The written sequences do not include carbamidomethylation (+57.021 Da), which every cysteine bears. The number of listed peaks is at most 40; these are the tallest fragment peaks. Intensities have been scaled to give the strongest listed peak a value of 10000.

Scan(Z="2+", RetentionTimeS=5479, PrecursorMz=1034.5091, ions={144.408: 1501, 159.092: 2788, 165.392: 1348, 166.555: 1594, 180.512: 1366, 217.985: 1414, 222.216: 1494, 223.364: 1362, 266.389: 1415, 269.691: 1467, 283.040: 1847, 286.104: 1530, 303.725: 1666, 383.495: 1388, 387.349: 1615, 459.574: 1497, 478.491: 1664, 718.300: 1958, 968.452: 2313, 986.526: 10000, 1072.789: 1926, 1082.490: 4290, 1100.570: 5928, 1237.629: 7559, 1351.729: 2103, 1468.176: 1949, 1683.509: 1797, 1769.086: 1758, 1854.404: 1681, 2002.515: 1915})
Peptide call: SSEWLDIHNPATNEVISR, possible, 60%
Neutral mass: 2067.004 Da
Assignments:
159.092 → immonium W
286.104 → b3-H2O
718.300 → b6
968.452 → b8
986.526 → y9
1082.490 → b9
1100.570 → y10
1237.629 → y11

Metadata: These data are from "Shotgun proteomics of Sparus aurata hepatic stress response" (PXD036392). The origin of the sample is Sparus aurata. Sample conditions: material: liver; trial: overcrowding; time: 54 days. The proteins underwent trypsin digestion. Acquired on Q Exactive.